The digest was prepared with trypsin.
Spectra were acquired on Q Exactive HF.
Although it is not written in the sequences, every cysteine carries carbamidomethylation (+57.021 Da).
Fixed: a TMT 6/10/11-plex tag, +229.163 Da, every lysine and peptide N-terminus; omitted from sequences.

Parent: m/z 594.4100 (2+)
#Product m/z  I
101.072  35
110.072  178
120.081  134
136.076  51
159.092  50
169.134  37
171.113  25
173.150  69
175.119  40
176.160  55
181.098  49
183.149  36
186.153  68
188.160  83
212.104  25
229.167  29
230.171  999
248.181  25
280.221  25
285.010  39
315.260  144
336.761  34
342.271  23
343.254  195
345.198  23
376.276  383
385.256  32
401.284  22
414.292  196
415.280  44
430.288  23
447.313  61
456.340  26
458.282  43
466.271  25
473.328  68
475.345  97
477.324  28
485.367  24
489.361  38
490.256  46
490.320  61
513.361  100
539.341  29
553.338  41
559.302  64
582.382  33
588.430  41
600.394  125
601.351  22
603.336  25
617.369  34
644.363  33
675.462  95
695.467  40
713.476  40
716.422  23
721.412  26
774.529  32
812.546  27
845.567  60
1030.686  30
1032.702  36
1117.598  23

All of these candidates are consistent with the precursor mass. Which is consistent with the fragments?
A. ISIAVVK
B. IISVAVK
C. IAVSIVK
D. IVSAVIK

Candidate C. The b and y ions that match come to 7 for A, 7 for B, 12 for C and 7 for D.

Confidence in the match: 0.98
Assignments:
whole tag 230.171
a1+ 315.260
b1+ 343.254
y1+ 376.276
b2+ 414.292
y2+ 475.345
a3+ 485.367
b3+ 513.361
b4-H2O+ 582.382
y3+ 588.430
b4+ 600.394
y4+ 675.462
b5-H2O+ 695.467
b5+ 713.476
y5+ 774.529
b6+ 812.546
y6+ 845.567